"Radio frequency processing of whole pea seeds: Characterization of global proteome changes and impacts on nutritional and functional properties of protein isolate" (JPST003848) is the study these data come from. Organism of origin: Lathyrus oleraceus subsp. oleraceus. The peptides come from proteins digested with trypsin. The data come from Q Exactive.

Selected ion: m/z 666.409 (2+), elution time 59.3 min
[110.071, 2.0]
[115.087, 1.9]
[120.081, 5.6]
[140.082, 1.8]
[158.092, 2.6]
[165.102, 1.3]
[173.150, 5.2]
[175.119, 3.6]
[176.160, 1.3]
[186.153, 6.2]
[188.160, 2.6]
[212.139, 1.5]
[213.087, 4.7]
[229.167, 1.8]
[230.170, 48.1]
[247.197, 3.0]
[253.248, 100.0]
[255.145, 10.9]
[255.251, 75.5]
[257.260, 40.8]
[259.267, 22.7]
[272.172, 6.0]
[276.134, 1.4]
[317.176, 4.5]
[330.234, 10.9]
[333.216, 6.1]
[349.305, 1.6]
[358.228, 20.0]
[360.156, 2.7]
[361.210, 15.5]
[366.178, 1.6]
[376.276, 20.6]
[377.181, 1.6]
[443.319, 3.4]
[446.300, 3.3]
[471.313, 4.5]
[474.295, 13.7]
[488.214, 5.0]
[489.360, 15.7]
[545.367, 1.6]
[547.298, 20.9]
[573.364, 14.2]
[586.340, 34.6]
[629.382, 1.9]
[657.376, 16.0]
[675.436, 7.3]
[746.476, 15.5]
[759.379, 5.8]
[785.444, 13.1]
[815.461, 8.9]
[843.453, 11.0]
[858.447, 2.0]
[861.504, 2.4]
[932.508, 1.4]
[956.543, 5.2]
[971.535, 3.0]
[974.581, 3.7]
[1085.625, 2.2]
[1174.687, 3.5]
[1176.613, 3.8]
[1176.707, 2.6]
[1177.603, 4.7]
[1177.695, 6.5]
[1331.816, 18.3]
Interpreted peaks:
- y1+, 376.276
- y2+, 489.360
- y3+, 675.436
- y4+, 746.476
- y5+, 861.504
- y6+, 974.581
- b1+, 358.228
- b2+, 471.313
- b3+, 586.340
- b4+, 657.376
- b5+, 843.453
- b6+, 956.543
- a1+, 330.234
- a2+, 443.319
- a4+, 629.382
- a5+, 815.461
- p+, 1331.816
- tag ion, 230.170
Leading candidate: (+229.16)-QLDAWLK(+229.16)
Certainty: 99%
Calculated monoisotopic mass: 1330.8015 Da; Intensity explained: 36%; Bonds covered: 6 of 6; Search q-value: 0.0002; From protein: UDP-glucose 6-dehydrogenase (KIW84_036069, A0A9D4Y3M5); Organism: Pisum sativum; Neutral mass: 1330.803 Da
Probably mixed in: (+229.16)-MIVPDFQPR (2+, m/z 666.37): y1+ 175.119, y2+ 272.172, b2+ 474.295, y4+ 547.298, b3+ 573.364, y6+ 759.379, b5+ 785.444, y7+ 858.447, b6+ 932.508, y8+ 971.535